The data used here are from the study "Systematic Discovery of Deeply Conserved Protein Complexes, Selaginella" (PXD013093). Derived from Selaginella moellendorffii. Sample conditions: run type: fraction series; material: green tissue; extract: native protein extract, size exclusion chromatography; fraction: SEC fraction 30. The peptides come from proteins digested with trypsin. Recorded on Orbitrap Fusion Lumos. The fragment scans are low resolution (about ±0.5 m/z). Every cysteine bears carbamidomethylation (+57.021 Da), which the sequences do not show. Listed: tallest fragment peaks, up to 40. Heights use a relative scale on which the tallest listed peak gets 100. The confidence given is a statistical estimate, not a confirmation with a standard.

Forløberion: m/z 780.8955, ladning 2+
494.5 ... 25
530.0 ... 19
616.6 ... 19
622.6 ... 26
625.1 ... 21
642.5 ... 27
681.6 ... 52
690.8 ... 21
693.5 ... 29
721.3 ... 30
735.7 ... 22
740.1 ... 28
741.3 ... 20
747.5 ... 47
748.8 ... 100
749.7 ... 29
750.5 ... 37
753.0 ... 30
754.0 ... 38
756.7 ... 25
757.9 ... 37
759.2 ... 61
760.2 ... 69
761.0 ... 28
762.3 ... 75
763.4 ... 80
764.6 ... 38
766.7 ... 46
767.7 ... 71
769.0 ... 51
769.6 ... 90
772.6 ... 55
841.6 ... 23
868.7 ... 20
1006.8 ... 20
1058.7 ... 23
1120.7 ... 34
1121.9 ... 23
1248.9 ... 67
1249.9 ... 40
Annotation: 494.5 y4 | 622.6 y5 +Q | 693.5 y6 +A | 1006.8 y9 +NQA | 1120.7 y10 +N | 1248.9 y12 +GA | 625.1 y12 2+ | 681.6 y13 2+ +I | 868.7 b10 | 1249.9 y12 M+1
Call: AGAIGANNQAAQSM[Oxidation]LK
Confidence in the match: secure
Lower-ranked matches: -
Precursor mass error: +2.5 ppm
Backbone bonds with an ion: 7 of 15
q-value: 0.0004
Neutral mass: 1559.776 Da
Order not fixed by the main ion series: A1-A3, G5-A6, N8-A10, S13-K16